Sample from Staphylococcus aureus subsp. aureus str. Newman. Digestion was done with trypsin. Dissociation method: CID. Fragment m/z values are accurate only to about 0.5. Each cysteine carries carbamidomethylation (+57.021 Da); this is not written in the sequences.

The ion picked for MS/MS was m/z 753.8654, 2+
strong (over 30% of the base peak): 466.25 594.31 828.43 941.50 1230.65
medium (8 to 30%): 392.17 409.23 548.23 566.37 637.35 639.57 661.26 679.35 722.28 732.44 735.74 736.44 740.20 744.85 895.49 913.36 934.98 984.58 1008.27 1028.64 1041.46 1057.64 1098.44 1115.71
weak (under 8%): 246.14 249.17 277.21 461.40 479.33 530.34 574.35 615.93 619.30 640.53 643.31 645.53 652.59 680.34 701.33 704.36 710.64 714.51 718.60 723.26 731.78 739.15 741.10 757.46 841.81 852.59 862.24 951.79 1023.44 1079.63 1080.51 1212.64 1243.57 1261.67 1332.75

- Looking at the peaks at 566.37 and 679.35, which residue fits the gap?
  The two peaks differ by 112.98; this matches leucine or isoleucine (L/I), residue mass 113.08.

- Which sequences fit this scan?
  YIDSSLAYQGYAR
Confidence in the match: high
Next best: -

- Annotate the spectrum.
  246.14 -> y2; 409.23 -> y3; 466.25 -> y4; 594.31 -> y5; 757.46 -> y6; 828.43 -> y7; 941.50 -> y8; 1028.64 -> y9; 1115.71 -> y10; 1230.65 -> y11; 615.93 -> y11²⁺; 277.21 -> b2; 392.17 -> b3; 479.33 -> b4; 566.37 -> b5; 679.35 -> b6; 913.36 -> b8; 1041.46 -> b9; 1098.44 -> b10; 1261.67 -> b11; 1332.75 -> b12; 1212.64 -> y11-H2O; 548.23 -> b5-H2O; 661.26 -> b6-H2O; 732.44 -> b7-H2O; 895.49 -> b8-H2O; 1023.44 -> b9-H2O; 1080.51 -> b10-H2O; 1243.57 -> b11-H2O; 249.17 -> a2; 744.85 -> parent-H2O²⁺; 680.34 -> b6 13C

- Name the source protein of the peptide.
  Thymidylate kinase (tmk, P65248), residues 93 to 105.

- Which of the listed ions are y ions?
  y2, y3, y4, y5, y6, y7, y8, y9, y10 and y11.

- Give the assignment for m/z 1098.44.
  m/z 1098.44 is identified as b10, representing the first 10 residues (YIDSSLAYQG), charge 1+.